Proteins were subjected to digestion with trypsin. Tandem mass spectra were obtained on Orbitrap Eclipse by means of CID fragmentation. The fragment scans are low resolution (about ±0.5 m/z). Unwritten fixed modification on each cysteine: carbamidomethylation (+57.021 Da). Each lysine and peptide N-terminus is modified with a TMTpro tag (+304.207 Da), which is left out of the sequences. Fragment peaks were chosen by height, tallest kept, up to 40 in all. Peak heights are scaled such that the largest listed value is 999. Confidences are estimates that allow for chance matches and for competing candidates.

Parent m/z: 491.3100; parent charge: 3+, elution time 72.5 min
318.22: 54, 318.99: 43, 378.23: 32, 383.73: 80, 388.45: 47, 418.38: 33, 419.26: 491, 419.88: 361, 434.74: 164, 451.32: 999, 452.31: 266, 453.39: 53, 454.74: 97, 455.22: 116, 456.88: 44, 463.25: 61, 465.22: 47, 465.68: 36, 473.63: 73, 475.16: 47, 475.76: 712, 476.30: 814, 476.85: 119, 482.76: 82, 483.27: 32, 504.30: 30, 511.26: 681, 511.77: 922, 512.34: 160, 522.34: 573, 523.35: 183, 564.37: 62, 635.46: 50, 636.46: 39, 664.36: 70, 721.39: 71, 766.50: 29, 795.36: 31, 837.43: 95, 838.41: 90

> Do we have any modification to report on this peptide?
The answer is no.

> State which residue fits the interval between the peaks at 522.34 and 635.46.
Taking the difference yields 113.12, in agreement with leucine or isoleucine (L/I), residue mass 113.08.

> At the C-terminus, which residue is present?
It is lysine (K).

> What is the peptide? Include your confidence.
GGLYAALAK
How sure: 0.90
Also possible: IQYQLAK, 0.05
More than one sequence is compatible with the scan.

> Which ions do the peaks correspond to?
318.22 [y3++] | 383.73 [b5++] | 419.26 [b2 or b6++] | 451.32 [y1] | 452.31 [y1 iso1] | 475.76 [b7++] | 511.77 [b8++] | 522.34 [y2] | 523.35 [y2 iso1] | 635.46 [y3] | 766.50 [b5] | 837.43 [b6]

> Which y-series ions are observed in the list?
y1, y2 and y3.

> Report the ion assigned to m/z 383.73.
The signal at m/z 383.73 corresponds to b5++, namely the first 5 residues (GGLYA), charge 2+.

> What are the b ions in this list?
b5, b6, b7 and b8.